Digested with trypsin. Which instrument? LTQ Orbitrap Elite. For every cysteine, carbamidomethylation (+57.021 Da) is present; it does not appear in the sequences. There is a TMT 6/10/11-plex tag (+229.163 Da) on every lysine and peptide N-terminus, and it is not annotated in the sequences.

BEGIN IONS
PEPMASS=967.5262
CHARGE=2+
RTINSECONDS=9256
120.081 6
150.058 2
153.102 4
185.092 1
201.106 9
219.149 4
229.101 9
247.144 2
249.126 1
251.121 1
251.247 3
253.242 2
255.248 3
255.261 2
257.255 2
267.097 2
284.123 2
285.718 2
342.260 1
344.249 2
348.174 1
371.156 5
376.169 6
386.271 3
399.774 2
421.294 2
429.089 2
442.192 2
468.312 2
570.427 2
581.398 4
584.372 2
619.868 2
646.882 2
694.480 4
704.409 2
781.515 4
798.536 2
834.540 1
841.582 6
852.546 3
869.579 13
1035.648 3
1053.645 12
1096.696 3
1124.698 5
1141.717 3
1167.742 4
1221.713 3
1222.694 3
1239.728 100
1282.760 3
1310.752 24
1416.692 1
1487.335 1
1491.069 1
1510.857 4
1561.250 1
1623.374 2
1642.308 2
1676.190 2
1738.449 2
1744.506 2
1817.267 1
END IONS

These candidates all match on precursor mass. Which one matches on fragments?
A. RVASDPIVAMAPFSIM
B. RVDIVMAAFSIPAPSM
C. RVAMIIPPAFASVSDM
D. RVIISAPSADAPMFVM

RVIISAPSADAPMFVM, candidate D. For the b and y ions, the match counts are 2 for A, 2 for B, 2 for C and 10 for D.

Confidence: very strong, 99%
Assignments:
120.081  imm F
150.058  y1
185.092  internal PS
201.106  internal PM-CO
219.149  internal FV-CO
229.101  internal PM
247.144  internal FV
249.126  y2
284.123  internal DAP
371.156  internal PSAD
376.169  internal PMF
386.271  b1
442.192  internal PSADA
468.312  b2-NH3
570.427  a3
581.398  b3-NH3
646.882  b11-H2O(2+)
694.480  b4-NH3
704.409  b12(2+)
781.515  b5-NH3
798.536  b5
841.582  a6
852.546  b6-NH3
869.579  b6
1035.648  b8-H2O
1053.645  b8
1096.696  a9
1124.698  b9
1221.713  b10-H2O
1222.694  b10-NH3
1239.728  b10
1282.760  a11
1310.752  b11